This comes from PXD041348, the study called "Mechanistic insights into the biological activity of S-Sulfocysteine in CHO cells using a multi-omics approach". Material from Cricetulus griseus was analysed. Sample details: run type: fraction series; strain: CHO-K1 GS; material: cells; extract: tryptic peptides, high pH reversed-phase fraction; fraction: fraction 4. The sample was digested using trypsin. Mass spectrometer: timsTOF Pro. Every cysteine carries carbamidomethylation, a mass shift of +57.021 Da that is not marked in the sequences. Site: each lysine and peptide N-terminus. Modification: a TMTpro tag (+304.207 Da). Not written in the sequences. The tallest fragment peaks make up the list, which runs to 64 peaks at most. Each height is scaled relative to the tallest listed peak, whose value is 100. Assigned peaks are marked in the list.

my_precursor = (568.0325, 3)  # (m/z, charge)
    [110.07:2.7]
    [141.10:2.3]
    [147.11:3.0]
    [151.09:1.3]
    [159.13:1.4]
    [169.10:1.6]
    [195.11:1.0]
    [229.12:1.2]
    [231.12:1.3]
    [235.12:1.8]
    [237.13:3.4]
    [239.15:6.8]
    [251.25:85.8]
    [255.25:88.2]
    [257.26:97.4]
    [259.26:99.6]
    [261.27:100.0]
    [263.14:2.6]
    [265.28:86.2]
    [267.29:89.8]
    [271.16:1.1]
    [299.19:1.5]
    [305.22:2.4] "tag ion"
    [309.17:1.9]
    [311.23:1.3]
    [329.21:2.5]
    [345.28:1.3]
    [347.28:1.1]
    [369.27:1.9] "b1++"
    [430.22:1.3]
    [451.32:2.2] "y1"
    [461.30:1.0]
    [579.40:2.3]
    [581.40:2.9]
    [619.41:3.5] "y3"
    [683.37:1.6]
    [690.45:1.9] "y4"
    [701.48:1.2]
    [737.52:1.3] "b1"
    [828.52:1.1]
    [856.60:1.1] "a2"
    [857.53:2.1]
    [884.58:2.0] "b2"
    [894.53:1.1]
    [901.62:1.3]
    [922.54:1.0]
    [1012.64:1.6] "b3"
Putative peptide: KFQAPAK
ID confidence: 90%
Formula: C61[13C]21H135N13[15N]6O18 | Calculated mass: 1701.0759 Da | Mass error: -0.1 ppm | Bond coverage: 5 of 6 | Protein: LIM domain and actin binding 1 (Lima1, G3HX69) | Protein positions: 381-387 | Species: Cricetulus griseus | Observed mass: 1701.076 Da